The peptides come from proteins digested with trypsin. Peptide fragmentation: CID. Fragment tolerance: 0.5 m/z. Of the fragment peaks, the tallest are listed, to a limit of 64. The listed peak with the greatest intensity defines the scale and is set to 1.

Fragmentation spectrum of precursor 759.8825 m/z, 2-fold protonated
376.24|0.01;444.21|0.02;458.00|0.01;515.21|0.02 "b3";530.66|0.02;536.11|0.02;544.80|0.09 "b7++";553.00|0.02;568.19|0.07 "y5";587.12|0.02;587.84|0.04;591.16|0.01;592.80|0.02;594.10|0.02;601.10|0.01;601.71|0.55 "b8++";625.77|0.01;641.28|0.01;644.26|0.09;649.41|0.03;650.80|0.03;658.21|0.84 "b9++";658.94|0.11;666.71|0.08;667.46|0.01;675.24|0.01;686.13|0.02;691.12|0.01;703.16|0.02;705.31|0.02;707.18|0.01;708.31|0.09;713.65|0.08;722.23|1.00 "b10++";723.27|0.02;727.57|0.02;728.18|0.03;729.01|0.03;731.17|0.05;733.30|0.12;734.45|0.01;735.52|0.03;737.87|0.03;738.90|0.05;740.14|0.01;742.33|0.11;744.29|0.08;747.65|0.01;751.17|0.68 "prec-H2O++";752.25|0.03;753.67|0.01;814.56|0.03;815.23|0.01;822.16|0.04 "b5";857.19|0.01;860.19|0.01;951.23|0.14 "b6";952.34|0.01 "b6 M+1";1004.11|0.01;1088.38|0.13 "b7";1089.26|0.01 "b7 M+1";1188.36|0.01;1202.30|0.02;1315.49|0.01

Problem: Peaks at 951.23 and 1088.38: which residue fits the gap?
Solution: The interval measures 137.15 and matches histidine (H), residue mass 137.06.

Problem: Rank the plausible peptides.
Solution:
  [+229.1629]-TLAC[+57.0215]FEHNLQG [99%]